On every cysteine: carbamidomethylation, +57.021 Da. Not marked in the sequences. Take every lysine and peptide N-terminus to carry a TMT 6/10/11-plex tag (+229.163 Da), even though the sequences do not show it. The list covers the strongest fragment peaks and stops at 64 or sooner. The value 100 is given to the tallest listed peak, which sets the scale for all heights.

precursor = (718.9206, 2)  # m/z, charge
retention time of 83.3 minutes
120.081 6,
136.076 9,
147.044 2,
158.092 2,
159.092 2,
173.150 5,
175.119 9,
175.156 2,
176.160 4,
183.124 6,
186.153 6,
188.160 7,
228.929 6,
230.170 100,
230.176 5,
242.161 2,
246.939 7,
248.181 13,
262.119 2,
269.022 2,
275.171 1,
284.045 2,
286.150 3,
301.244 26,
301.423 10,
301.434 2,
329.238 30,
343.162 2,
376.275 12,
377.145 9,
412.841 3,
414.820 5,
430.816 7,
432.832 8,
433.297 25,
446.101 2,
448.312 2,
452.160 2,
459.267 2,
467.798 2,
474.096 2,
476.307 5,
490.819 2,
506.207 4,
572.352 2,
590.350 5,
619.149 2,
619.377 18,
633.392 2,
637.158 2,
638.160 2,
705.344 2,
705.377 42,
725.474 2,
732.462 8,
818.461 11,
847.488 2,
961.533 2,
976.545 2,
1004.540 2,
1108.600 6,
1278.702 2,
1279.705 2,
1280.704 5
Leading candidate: VFNDLWGK [99%]
Mods: only the fixed ones
Calculated mass: 1435.8229 Da
Share of listed intensity explained: 66%
Bonds covered: 7 of 7
Measured neutral mass: 1435.827 Da
Order taken from the database: none
Peak labels:
120.081	imm F
159.092	imm W
230.170	intact tag
262.119	internal FN
301.244	a1
329.238	b1
343.162	internal NDL
376.275	y1
377.145	internal FND
433.297	y2
448.312	a2
476.307	b2
590.350	b3
619.377	y3
705.377	b4
732.462	y4
818.461	b5
847.488	y5
961.533	y6
976.545	a6
1004.540	b6
1108.600	y7

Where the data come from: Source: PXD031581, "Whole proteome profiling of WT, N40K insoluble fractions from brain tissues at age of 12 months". This sample is of Mus musculus origin. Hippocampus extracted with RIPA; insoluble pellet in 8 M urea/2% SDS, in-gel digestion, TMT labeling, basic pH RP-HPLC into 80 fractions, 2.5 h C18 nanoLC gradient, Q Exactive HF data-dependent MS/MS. Experimental condition: run type: fraction series; material: hippocampus; time: 12 months of age; extract: RIPA-insoluble fraction (8 M urea, 2% SDS); tmt mix: wild type and N40K transgenic; fraction: 33. Enzyme used for proteolysis: trypsin. Instrument = Q Exactive HF; fragmentation = HCD.